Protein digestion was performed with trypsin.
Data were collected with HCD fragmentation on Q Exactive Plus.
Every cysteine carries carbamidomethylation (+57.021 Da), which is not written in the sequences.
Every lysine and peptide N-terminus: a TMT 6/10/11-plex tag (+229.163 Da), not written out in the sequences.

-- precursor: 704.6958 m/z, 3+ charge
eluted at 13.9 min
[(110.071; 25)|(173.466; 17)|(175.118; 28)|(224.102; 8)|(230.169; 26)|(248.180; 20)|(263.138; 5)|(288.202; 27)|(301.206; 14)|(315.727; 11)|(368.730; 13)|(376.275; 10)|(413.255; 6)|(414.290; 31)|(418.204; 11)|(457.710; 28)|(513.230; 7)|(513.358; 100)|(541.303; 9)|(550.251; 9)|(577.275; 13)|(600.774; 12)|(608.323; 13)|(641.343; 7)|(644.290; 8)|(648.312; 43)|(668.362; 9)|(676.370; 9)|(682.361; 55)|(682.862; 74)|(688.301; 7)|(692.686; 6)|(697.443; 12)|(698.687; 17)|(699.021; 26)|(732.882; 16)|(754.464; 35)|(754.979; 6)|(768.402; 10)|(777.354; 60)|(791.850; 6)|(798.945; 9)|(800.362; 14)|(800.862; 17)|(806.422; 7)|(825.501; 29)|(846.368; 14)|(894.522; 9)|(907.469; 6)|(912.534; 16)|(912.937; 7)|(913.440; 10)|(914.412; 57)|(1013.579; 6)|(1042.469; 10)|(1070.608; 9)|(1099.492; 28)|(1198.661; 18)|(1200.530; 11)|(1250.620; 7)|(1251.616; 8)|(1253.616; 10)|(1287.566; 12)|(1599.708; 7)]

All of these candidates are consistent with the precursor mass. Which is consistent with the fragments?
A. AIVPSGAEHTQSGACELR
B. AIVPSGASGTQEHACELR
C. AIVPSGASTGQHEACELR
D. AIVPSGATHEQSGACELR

Option C: AIVPSGASTGQHEACELR. b and y ions matched in the spectrum: 17 for A, 25 for B, 30 for C and 17 for D.

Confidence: almost certain
Fragment annotation:
ion	m/z
y1	175.118
y2	288.202
y4	577.275
y5	648.312
y6	777.354
y7	914.412
y7 2+	457.710
y8	1042.469
y9	1099.492
y9 2+	550.251
y10	1200.530
y10 2+	600.774
y11	1287.566
y11 2+	644.290
y15	1599.708
y15 2+	800.362
b1	301.206
b2	414.290
b3	513.358
b5	697.443
b6	754.464
b7	825.501
b8	912.534
b9	1013.579
b10	1070.608
b11	1198.661
b12 2+	668.362
b13 2+	732.882
b14 2+	768.402
b16 2+	912.937
y8-NH3 2+	513.230
y15-NH3 2+	791.850
b8-H2O	894.522
parent-H2O 3+	698.687
parent-NH3 3+	699.021
Imm-H	110.071
whole tag	230.169
y15 2+ isotope	800.862
b16 2+ isotope	913.440